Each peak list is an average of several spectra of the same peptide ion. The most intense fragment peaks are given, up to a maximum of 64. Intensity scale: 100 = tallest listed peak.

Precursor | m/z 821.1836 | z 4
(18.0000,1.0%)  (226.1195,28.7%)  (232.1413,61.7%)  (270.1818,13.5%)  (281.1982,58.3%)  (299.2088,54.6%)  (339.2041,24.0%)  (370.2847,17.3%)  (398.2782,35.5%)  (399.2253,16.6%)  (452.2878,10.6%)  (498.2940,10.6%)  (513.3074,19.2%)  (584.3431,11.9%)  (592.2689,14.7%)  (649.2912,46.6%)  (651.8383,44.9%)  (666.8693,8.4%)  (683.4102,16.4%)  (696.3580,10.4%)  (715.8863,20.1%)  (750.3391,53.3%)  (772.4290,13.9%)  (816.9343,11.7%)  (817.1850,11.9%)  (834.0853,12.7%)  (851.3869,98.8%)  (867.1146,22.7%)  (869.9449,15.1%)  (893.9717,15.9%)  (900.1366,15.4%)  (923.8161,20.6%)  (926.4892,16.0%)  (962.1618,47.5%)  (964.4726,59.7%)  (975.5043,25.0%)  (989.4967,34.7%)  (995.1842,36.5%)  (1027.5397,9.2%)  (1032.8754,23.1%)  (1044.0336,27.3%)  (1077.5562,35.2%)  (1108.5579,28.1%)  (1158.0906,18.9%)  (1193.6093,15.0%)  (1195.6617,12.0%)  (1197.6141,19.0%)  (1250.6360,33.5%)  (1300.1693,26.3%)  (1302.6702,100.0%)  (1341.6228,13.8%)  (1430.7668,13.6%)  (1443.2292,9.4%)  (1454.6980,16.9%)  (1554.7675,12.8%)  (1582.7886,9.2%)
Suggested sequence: GKLVDAVVNAVEHYNEIKPQLLTTGGTSDGR (confidence 0.99)
Chemical formula: C142H233N41O48
Calculated mass: 3280.7052 Da
Matched intensity: 90%
Protein's organism: Escherichia coli
Residues the ladder does not order: G1-K2, N15-E16, P19-Q20, G26-D29, G30-R31
Peaks accounted for:
ion	m/z
y2	232.1413
y6	592.2689
y7	649.2912
y8	750.3391
y9	851.3869
y10	964.4726
y11	1077.5562
y13	1302.6702
y13^2	651.8383
y14	1430.7668
y14^2	715.8863
y15^2	772.4290
y17^2	893.9717
y18^2	975.5043
y19^2	1044.0336
y19^3	696.3580
y20^2	1108.5579
y21^2	1158.0906
y22^2	1193.6093
y23^2	1250.6360
y23^3	834.0853
y24^2	1300.1693
y24^3	867.1146
y25^3	900.1366
y26^3	923.8161
y27^3	962.1618
y28^3	995.1842
y29^3	1032.8754
b3	299.2088
b4	398.2782
b5	513.3074
b6	584.3431
b7	683.4102
b13^2	666.8693
b16^2	869.9449
b17^2	926.4892
b3-H2O	281.1982
a4	370.2847
precursor-NH3^4	816.9343
PQ internal	226.1195
AVV internal	270.1818
PQL internal	339.2041
LVDA internal	399.2253
PQLL internal	452.2878
precursor-NH3^4 M+1	817.1850

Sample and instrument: Origin (species): Escherichia coli. Fragmentation technique: HCD.